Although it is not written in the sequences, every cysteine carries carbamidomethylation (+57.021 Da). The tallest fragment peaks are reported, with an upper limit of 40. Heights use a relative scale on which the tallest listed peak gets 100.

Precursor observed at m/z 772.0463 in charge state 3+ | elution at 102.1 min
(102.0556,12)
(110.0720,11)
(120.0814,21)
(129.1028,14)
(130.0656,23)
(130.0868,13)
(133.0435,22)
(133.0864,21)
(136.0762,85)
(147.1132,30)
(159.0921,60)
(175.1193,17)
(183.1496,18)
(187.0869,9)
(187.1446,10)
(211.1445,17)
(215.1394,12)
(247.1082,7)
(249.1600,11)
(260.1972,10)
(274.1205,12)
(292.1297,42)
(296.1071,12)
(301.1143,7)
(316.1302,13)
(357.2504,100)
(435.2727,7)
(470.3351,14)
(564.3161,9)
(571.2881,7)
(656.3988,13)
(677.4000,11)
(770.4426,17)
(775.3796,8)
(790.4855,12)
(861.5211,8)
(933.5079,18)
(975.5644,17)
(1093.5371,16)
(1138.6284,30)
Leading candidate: WSFGTTLWEICYNGEIPLK, probability 0.99
PTMs: only the fixed ones | Calculated monoisotopic mass: 2313.1140 Da | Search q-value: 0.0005 | Protein: Tyrosine-protein kinase JAK1 (JAK1, P23458) | Species: Homo sapiens | Neutral mass: 2313.117 Da
Interpreted peaks: 102.06 imm. E, 120.08 imm. F, 129.10 y1-H2O, 130.09 y1-NH3, 133.04 imm. C(cam), 136.08 imm. Y, 147.11 y1, 159.09 imm. W, 183.15 int(IP-CO), 187.14 int(TL-CO), 211.14 int(IP), 215.14 int(TL), 260.20 y2, 274.12 b2, 292.13 int(SFG), 301.11 int(NGE), 316.13 int(WE), 357.25 y3, 470.34 y4, 656.40 y6, 770.44 y7, 775.38 b7-H2O, 933.51 y8, 1093.54 y9

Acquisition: The specimen is from Homo sapiens. Conditions of this sample: strain: U2OS; material: cells; treatment: MG132 (proteasome inhibitor); dose: 10 µM; time: 4 h; medium: DMEM with 10% fetal bovine serum; extract: diGly (K-ε-GG) antibody enrichment; fraction: pool P2. Digestion was done with trypsin. Instrument: Q Exactive, HCD.